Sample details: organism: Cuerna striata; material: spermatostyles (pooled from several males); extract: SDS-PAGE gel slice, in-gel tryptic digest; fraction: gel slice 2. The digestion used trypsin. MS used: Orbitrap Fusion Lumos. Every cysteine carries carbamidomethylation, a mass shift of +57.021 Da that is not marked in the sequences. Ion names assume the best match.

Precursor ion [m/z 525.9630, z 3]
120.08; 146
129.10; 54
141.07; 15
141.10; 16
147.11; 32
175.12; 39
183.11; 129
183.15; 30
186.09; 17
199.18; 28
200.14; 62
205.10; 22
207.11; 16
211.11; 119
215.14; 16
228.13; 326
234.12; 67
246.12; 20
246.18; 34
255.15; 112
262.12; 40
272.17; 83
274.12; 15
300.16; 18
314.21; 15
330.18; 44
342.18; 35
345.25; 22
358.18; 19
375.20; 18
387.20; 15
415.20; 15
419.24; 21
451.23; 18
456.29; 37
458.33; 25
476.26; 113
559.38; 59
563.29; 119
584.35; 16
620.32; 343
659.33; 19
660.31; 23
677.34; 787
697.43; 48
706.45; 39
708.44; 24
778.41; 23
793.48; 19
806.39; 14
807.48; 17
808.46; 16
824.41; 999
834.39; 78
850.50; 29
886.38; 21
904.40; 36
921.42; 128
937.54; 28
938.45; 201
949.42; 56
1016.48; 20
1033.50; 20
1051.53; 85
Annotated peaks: 147.11 is y1, 246.18 is y2, 345.25 is y3, 458.33 is y4, 559.38 is y5, 706.45 is y6, 793.48 is y7, 850.50 is y8, 937.54 is y9, 186.09 is b2, 129.10 is y1-H2O, 120.08 is Imm-F
Leading candidate: ANDKPISGSFTLVVK, 90%
Modified residues: none | Error: +0.2 ppm | Matched intensity: 10% | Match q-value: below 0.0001 | Residues whose order the peaks leave open: A1-N2, D3-I6